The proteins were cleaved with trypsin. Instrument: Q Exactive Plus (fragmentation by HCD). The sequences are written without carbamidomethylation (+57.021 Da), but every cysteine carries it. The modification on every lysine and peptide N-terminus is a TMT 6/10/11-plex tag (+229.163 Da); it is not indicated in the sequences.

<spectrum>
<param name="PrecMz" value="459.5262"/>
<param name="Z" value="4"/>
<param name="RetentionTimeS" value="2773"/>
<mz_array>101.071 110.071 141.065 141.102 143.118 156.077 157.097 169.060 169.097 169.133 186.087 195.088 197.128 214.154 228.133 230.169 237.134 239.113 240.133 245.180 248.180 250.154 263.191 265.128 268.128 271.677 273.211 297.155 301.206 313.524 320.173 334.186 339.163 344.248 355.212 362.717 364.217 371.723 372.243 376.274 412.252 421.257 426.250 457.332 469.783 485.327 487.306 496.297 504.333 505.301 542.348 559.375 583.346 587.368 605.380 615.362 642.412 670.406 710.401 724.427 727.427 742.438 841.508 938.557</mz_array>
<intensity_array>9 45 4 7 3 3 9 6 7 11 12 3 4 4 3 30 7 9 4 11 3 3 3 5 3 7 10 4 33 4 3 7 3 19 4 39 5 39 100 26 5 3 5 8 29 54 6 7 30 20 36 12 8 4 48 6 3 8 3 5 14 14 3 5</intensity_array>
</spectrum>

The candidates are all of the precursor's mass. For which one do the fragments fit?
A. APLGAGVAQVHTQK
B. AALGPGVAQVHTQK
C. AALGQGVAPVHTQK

Candidate C: AALGQGVAPVHTQK. b and y ions matched in the spectrum: 8 for A, 11 for B and 18 for C.

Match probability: 99%
Assigned peaks: 376.274: y1; 504.333: y2; 605.380: y3; 742.438: y4; 371.723: y4++; 841.508: y5; 421.257: y5++; 938.557: y6; 469.783: y6++; 313.524: y6+++; 505.301: y7++; 583.346: y9++; 301.206: b1; 372.243: b2; 485.327: b3; 542.348: b4; 670.406: b5; 727.427: b6; 487.306: y2-NH3; 587.368: y3-H2O; 724.427: y4-H2O; 362.717: y4-H2O++; 412.252: y5-H2O++; 496.297: y7-H2O++; 710.401: b6-NH3; 273.211: a1; 344.248: a2; 457.332: a3; 642.412: a5; 141.102: internal-AP-CO; 157.097: internal-GV; 169.097: internal-AP; 169.133: internal-PV-CO; 186.087: internal-GQ; 197.128: internal-PV; 228.133: internal-GVA; 237.134: internal-VH; 239.113: internal-HT; 334.186: internal-PVH; 101.071: imm. Q; 110.071: imm. H; 230.169: tag ion